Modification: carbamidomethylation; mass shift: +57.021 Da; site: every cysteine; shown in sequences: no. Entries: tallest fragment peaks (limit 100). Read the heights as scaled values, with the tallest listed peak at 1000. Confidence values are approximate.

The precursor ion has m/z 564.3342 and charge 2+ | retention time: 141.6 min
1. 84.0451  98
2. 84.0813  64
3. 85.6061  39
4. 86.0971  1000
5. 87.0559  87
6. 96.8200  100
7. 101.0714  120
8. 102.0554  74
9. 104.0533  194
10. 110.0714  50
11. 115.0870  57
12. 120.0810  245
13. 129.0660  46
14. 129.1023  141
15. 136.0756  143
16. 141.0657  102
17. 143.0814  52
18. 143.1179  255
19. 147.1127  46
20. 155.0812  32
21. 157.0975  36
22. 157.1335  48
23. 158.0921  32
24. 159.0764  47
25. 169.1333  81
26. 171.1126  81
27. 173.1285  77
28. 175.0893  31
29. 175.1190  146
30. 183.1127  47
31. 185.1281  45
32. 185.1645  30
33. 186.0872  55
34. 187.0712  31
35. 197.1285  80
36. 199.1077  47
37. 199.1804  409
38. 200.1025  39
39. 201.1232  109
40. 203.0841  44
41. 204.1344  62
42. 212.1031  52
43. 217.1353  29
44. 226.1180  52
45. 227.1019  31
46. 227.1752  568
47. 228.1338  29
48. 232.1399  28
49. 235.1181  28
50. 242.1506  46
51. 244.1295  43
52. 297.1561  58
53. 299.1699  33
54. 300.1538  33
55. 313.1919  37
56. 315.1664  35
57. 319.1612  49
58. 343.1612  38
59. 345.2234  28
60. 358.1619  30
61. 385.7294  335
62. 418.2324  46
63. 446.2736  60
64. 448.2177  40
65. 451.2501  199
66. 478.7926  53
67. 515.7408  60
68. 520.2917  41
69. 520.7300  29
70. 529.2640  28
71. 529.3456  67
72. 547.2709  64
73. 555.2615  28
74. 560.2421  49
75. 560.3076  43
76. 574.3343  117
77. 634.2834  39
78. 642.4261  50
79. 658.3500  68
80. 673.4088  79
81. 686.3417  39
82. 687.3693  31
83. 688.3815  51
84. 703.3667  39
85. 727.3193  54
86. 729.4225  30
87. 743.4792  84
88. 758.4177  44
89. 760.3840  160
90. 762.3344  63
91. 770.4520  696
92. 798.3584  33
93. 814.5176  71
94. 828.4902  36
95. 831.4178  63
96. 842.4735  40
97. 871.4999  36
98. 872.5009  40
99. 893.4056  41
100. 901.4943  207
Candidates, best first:
1) LLMPVQSALR (99%)
Elemental formula: C50H90N14O13S | Mass error: +0.5 ppm | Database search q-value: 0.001 | Residues whose order the peaks leave open: P4-V5, S7-L9
Peak assignments:
- 84.05: Q-NH3 immonium
- 86.10: L/I immonium
- 101.07: Q immonium
- 104.05: M immonium
- 141.07: int. SA-H2O
- 157.13: int. AL-CO
- 158.09: y1-NH3
- 159.08: int. SA
- 169.13: int. PV-CO
- 175.12: y1
- 185.13: int. AL
- 197.13: int. PV
- 199.18: a2
- 227.18: b2
- 228.13: int. VQ
- 297.16: int. VQS-H2O
- 315.17: int. VQS
- 385.73: y7 2+
- 446.27: y4
- 451.25: y8 2+
- 574.33: y5
- 770.45: y7
- 901.49: y8
Likely co-fragmented peptide: MAIDEINAAGGVEVDGK, 3+, precursor 563.61. Ions: y1 147.11, b2 203.08, y2 204.13, y3 319.16, y4 418.23, y5 547.27, b5 560.24, y7 703.37, y8 760.38, y9 831.42

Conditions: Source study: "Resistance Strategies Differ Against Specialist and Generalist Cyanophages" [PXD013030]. Experimental condition: organism: Synechococcus; treatment: uninfected. Enzyme used for proteolysis: trypsin. Fragmentation was carried out by HCD, with Q Exactive as the instrument.